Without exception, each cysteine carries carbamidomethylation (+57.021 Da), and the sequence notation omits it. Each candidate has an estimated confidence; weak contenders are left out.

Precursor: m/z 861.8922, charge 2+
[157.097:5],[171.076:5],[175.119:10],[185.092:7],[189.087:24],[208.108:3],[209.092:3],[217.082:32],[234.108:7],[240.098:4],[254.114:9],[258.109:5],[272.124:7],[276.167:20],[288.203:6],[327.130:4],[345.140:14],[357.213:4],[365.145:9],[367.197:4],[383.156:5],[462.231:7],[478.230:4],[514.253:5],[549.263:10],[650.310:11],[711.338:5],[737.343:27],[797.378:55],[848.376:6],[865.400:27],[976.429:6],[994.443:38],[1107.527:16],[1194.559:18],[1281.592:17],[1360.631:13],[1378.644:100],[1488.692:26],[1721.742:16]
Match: SEQPSSLEQSTSGETR [99%]
PTMs: none; Elemental formula: C67H111N21O32; Monoisotopic mass: 1721.7704 Da; Mass error: -0.3 ppm; Matched intensity: 80%; Cleavages seen: 13 of 15; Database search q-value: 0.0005; Neutral mass: 1721.770 Da; Residues the ladder does not order: S1-E2, G13-E14
Fragment annotation: 157.097 -> int. PS-CO, 175.119 -> y_1+, 185.092 -> int. PS, 189.087 -> a_2+, 217.082 -> b_2+, 240.098 -> int. EQ-H2O, 254.114 -> int. PSS-H2O, 258.109 -> int. EQ, 272.124 -> int. PSS, 276.167 -> y_2+, 327.130 -> b_3-H2O+, 345.140 -> b_3+, 462.231 -> y_4+, 514.253 -> int. PSSLE, 549.263 -> y_5+, 650.310 -> y_6+, 711.338 -> b_7-H2O+, 737.343 -> y_7+, 848.376 -> y_8-NH3+, 865.400 -> y_8+, 976.429 -> y_9-H2O+, 994.443 -> y_9+, 1107.527 -> y_10+, 1194.559 -> y_11+, 1281.592 -> y_12+, 1360.631 -> y_13-H2O+, 1378.644 -> y_13+, 1488.692 -> y_14-H2O+

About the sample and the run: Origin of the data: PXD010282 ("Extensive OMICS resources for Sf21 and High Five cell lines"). Organisms in this study: Spodoptera frugiperda and Trichoplusia ni. Sample details: strain: Sf21; material: cells; extract: tryptic peptides, high pH reversed-phase prefractionated; method: MaxQuant Andromeda peak list, HCD FTMS. Digestion enzyme: trypsin. The software merged each recognised isotope cluster into one peak at charge 1.